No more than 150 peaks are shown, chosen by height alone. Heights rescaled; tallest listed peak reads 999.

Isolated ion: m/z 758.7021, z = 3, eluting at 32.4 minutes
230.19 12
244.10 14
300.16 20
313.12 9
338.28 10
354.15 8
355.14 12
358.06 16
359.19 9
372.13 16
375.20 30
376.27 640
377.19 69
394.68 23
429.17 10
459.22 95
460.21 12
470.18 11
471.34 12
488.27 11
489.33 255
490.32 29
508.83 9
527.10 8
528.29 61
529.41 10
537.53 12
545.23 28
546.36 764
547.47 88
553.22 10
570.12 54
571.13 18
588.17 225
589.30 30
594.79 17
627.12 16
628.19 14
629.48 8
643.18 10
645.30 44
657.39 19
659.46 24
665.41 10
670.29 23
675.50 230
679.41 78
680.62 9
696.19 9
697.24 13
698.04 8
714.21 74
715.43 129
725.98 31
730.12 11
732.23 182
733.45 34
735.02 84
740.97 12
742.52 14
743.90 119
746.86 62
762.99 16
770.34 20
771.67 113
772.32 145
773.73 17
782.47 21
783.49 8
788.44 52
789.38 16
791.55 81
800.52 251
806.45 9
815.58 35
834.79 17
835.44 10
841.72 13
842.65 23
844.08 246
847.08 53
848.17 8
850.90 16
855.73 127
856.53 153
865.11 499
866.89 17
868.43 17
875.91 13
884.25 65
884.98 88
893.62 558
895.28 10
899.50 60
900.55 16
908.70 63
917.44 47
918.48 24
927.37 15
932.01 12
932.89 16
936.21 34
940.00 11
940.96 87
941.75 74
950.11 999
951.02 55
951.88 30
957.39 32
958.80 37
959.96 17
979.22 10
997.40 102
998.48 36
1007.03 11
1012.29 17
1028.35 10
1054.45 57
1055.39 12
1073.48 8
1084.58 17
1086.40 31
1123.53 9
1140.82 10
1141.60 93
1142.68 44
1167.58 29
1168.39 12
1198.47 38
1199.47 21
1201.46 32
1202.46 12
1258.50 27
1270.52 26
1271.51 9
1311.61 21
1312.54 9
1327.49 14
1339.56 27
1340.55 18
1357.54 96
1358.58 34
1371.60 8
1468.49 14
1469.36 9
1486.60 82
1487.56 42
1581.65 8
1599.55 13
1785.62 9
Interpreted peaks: 376.27 y1; 489.33 y2; 546.36 y3; 675.50 y4; 788.44 y5; 394.68 y5^2; 917.44 y6; 659.46 y10^2; 772.32 y12^2; 815.58 y13^2; 844.08 y14^2; 908.70 y15^2; 588.17 b5; 645.30 b6; 732.23 b7; 957.39 b9; 1086.40 b10; 1201.46 b11; 1258.50 b12; 1357.54 b13; 679.41 b13^2; 1486.60 b14; 743.90 b14^2; 800.52 b15^2; 865.11 b16^2; 893.62 b17^2; 950.11 b18^2; 570.12 b5-H2O; 714.21 b7-H2O; 1339.56 b13-H2O; 670.29 b13-H2O^2; 735.02 b14-H2O^2; 791.55 b15-H2O^2; 855.73 b16-H2O^2; 940.96 b18-H2O^2; 459.22 b4 or y6^2; 377.19 y1 13C; 490.32 y2 13C; 547.47 y3 13C; 571.13 b5-H2O 13C; 589.30 b5 13C; 789.38 y5 13C; 918.48 y6 13C; 1202.46 b11 13C; 1340.55 b13-H2O 13C; 1358.58 b13 13C; 1487.56 b14 13C
Ranking:
1) NENTEGSPQEDGVELEGLK[+229.1629] [confident, 99%]
Mods: a TMT 6/10/11-plex tag on K19 | Molecular formula: C91[13C]4H153N24[15N]O39 | Theoretical neutral mass: 2273.0862 Da | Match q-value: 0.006 | Protein match: DNA topoisomerase 2-alpha (TOP2A, P11388) | Observed mass: 2273.084 Da | Order taken from the database: N1-T4, P8-Q9

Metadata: The sample under study is from Homo sapiens. Recorded for this sample: material: nuclear lysate; extract: streptavidin enrichment of biotin-tagged chromatin proteins. Digestion was done with trypsin. Instrument: LTQ Orbitrap (fragmentation by CID). Fragments were measured at unit resolution, so match them within 0.5 m/z.